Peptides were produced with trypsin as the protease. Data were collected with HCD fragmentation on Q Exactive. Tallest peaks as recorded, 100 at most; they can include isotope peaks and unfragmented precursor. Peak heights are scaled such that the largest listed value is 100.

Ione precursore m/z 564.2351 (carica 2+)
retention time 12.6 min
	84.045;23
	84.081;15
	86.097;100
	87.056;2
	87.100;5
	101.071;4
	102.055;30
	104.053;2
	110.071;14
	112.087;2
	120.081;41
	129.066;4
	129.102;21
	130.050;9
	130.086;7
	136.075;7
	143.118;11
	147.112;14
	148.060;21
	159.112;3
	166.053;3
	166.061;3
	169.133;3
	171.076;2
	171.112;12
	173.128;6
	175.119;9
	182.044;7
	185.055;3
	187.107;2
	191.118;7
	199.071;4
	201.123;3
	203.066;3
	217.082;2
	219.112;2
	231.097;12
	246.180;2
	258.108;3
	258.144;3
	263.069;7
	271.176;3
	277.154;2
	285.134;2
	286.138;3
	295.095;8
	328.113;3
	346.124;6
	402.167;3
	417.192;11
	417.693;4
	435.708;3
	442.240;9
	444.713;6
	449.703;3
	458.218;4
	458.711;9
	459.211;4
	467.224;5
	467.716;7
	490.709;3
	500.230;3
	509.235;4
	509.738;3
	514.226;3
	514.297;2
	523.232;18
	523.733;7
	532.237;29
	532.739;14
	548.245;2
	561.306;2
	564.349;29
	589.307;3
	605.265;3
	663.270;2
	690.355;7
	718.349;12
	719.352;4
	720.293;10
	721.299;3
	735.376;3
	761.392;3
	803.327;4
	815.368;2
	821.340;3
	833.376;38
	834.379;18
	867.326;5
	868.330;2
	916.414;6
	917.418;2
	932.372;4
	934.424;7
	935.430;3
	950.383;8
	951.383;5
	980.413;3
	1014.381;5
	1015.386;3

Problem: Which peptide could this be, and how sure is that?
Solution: LGDRFEDM[+15.9949]E (confidence 99%)

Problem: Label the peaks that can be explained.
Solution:
y1: 148.060
y2: 295.095
y8: 1014.381
b2: 171.112
b3: 286.138
b4: 442.240
b5: 589.307
b6: 718.349
b7: 833.376
b7^2: 417.192
b8: 980.413
b8^2: 490.709
y1-H2O: 130.050
y2-CH4SO: 231.097
y3-CH4SO: 346.124
y8-CH4SO: 950.383
b7-H2O: 815.368
b8-CH4SO: 916.414
a2: 143.118
a3: 258.144
a6: 690.355
prec-CH4SO^2: 532.237
int. DM[+15.9949]: 263.069
int. DRFE: 548.245
Imm-E-H2O: 84.045
Imm-L/I: 86.097
Imm-E: 102.055
Imm-M: 104.053
Imm-R-NH3: 112.087
Imm-F: 120.081
Imm-L/I M+1: 87.100
b7^2 M+1: 417.693
prec-CH4SO^2 M+1: 532.739
b6 M+1: 719.352
b7 M+1: 834.379
b8-CH4SO M+1: 917.418
y8-CH4SO M+1: 951.383
y8 M+1: 1015.386

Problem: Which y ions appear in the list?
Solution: y1, y2 and y8.

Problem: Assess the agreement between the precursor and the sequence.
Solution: Calculated m/z: 564.2373; error: -3.9 ppm.